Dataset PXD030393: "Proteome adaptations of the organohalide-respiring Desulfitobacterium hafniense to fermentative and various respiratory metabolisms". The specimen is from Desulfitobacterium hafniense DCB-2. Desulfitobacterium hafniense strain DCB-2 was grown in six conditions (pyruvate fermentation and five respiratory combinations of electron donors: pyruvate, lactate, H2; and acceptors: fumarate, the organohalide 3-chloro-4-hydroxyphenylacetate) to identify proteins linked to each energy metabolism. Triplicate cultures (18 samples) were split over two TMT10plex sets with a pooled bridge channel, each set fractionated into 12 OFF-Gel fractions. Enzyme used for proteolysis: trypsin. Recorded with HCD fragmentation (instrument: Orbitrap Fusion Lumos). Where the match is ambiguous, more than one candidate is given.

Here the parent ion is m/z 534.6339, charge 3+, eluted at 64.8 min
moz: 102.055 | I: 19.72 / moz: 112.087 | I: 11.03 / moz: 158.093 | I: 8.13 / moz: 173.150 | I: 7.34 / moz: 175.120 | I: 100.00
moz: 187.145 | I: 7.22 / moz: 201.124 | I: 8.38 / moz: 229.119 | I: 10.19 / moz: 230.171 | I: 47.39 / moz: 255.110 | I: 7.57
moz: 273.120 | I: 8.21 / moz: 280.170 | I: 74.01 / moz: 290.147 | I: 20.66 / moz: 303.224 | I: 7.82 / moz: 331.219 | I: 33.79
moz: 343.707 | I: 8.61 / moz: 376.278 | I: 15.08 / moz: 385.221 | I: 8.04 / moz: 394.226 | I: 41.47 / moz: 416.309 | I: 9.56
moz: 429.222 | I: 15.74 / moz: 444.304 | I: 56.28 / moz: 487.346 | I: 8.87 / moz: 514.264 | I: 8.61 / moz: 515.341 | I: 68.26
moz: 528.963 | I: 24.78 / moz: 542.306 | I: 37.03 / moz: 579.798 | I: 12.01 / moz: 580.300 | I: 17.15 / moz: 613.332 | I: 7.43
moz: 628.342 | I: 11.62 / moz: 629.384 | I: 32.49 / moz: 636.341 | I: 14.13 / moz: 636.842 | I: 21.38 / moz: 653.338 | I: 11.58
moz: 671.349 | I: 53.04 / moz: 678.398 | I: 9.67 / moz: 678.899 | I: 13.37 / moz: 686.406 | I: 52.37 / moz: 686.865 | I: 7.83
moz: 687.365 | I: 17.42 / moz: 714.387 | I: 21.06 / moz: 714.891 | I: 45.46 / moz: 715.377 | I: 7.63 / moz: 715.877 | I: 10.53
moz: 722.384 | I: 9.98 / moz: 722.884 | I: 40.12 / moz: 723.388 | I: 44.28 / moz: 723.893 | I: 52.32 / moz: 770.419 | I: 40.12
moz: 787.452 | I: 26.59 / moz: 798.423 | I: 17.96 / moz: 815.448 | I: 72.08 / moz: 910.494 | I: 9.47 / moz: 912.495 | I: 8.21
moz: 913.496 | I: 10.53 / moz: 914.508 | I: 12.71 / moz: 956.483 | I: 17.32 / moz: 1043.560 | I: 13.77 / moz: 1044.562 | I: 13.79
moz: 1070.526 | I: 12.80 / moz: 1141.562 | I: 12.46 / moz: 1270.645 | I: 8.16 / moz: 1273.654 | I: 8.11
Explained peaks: 102.055 immonium E; 112.087 immonium R-NH3; 158.093 y1-NH3; 175.120 y1; 201.124 EV-CO internal; 229.119 EV internal; 230.171 cleaved tag; 273.120 y2-NH3; 280.170 y4 2+; 290.147 y2; 303.224 a1; 331.219 b1; 385.221 y6-H2O 2+; 394.226 y6 2+; 416.309 a2; 429.222 y3-NH3; 444.304 b2; 487.346 a3; 514.264 ELRD internal; 515.341 b3; 528.963 precursor-NH3 3+; 542.306 y4-NH3; 579.798 y10 2+; 580.300 y10 2+ isotope; 629.384 b4; 636.341 y11 2+; 636.842 y11 2+ isotope; 671.349 y5-NH3; 686.406 b5; 714.387 b11 2+; 770.419 y6-NH3; 787.452 y6; 798.423 b6-NH3; 815.448 b6; 956.483 y8-NH3; 1043.560 b8; 1044.562 b8 isotope; 1070.526 y9-NH3; 1141.562 y10-NH3
Proposed peptide: (+229.16)-TLANGEVELRDR, 99%
Elemental formula: C64[13C]4H117N20[15N]O23 | Calculated monoisotopic mass: 1600.8736 Da | Precursor mass error: +3.9 ppm | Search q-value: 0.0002 | Neutral mass: 1600.880 Da